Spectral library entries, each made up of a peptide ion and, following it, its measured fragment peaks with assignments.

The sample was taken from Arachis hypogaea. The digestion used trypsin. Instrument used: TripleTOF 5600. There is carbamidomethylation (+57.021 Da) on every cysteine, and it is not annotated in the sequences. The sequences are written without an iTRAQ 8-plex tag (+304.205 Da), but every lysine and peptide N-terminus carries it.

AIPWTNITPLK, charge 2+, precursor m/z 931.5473
[136.074,4.94]
[141.096,4.39]
[143.098,6.03]
[145.101,14.62]
[147.105,7.96]
[163.110,7.98]
[175.116,6.59]
[186.087,4.91]
[201.182,19.01]
[203.183,9.36]
[219.191,17.33]
[221.197,7.38]
[255.087,21.68]
[257.091,7.66]
[259.095,8.21]
[284.136,4.80]
[304.221,5.47]
[305.209,8.51]
[319.190,3.28]
[323.223,3.55]
[348.256,6.58] "a1"
[375.243,3.28]
[376.247,100.00] "b1"
[418.297,9.44]
[451.293,7.29]
[451.314,26.42] "y1"
[451.329,13.01]
[453.743,3.26]
[461.339,14.72] "a2"
[471.241,3.81]
[488.333,4.63]
[489.332,82.71] "b2"
[490.326,7.15]
[490.355,4.39]
[499.239,3.83]
[507.270,7.66]
[507.286,8.64]
[532.295,3.52]
[534.260,3.46]
[606.338,5.23]
[612.323,6.75]
[647.375,3.36]
[661.416,3.92]
[661.454,45.31] "y3"
[676.862,4.08]
[681.392,3.35]
[693.365,4.93]
[695.360,4.39]
[697.377,5.75]
[704.354,3.52]
[710.382,5.74]
[734.361,4.35]
[744.472,5.50]
[752.347,3.30]
[762.503,8.47] "y4"
[762.533,3.29]
[773.460,3.27]
[784.392,8.03]
[807.412,15.62]
[807.439,9.87]
[809.449,6.81]
[873.502,5.95] "b5"
[878.517,3.79]
[879.456,3.28]
[879.478,3.29]
[893.518,5.99]
[906.476,12.33]
[906.503,5.75]
[922.487,4.28]
[984.524,3.80]
[989.644,4.65] "y6"
[1008.479,3.20]
[1039.582,3.18]
[1041.535,4.11]
[1041.572,6.56]
[1069.637,5.15]
[1090.666,6.09] "y7"
[1100.599,3.97]
[1100.663,5.78]
[1137.613,3.88]
[1155.668,4.62]
[1156.568,9.89]
[1156.620,4.43]
[1201.664,6.82]
[1201.708,4.36] "b8"
[1251.646,4.41]
[1352.688,12.61]
[1352.730,7.88]
[1373.782,19.54]
[1373.835,30.33] "y9"
[1373.874,11.30]
[1373.894,8.50]
[1374.810,22.21]
[1375.796,5.47]
[1467.745,4.10]
[1486.923,6.14] "y10"
[1611.834,3.53]
[1641.926,3.22]
[1760.974,3.24]
[1860.946,19.80]
Match probability: 99%

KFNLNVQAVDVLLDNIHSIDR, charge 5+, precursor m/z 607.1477
[110.067,39.99]
[141.093,14.31]
[143.095,22.23]
[143.113,23.57]
[147.102,22.09]
[169.129,25.61]
[171.111,15.73]
[175.115,52.83] "y1"
[187.106,74.17]
[197.131,18.57]
[199.175,20.01]
[201.123,15.16]
[201.177,78.22]
[203.180,19.20]
[215.097,54.20]
[215.137,30.05]
[217.091,15.00]
[219.190,40.82]
[225.094,17.91]
[228.132,21.59]
[229.115,27.78]
[243.131,13.75]
[245.090,37.23]
[263.100,24.24]
[273.118,17.02] "y2-NH3"
[286.133,15.71]
[286.149,17.10]
[305.197,15.64]
[305.201,11.36]
[316.165,24.04]
[326.169,23.54]
[328.186,15.87] "int(DVL)"
[342.194,11.33]
[344.158,29.17]
[344.171,12.14]
[362.177,11.44]
[385.220,9.90] "y3-H2O"
[397.175,9.94]
[403.230,12.77] "y3"
[418.285,11.55]
[418.306,10.86]
[427.209,11.55]
[439.263,14.16]
[451.314,60.74]
[456.240,20.03]
[471.199,9.90]
[473.208,17.31]
[490.258,37.77] "y4"
[490.277,18.54]
[491.229,10.71]
[499.792,10.77]
[519.324,11.33]
[523.312,12.42]
[549.281,10.80]
[563.338,11.13]
[564.395,19.89]
[564.427,9.27]
[567.256,14.25]
[586.294,10.10]
[610.290,16.27] "y5-NH3"
[612.884,14.93]
[613.362,53.42]
[627.311,27.83]
[627.323,11.36] "y5"
[627.331,40.67]
[666.405,9.23]
[691.396,10.14]
[694.407,9.23]
[694.434,11.38]
[737.502,42.97] "b1"
[740.387,12.03]
[780.462,9.94]
[781.417,11.34] "y14-H2O^2"
[854.430,36.38]
[854.468,9.39] "y15^2"
[854.487,10.12]
[856.574,17.07] "a2"
[883.546,14.20]
[884.584,19.90] "b2"
[952.465,12.73] "y8-NH3"
[969.480,64.26] "y8"
[970.524,9.90]
[998.622,96.29] "b3"
[998.632,10.65]
[1020.624,9.96]
[1082.569,21.41] "y9"
[1083.542,15.69]
[1083.603,14.27]
[1083.729,19.80]
[1105.639,10.77]
[1111.699,13.87]
[1111.714,39.90] "b4"
[1195.656,13.50] "y10"
[1197.772,13.62]
[1208.739,9.32] "b5-NH3"
[1225.762,100.00] "b5"
[1226.707,17.14]
[1324.822,23.86] "b6"
[1452.884,20.70] "b7"
[1523.922,11.76] "b8"
Match probability: 95%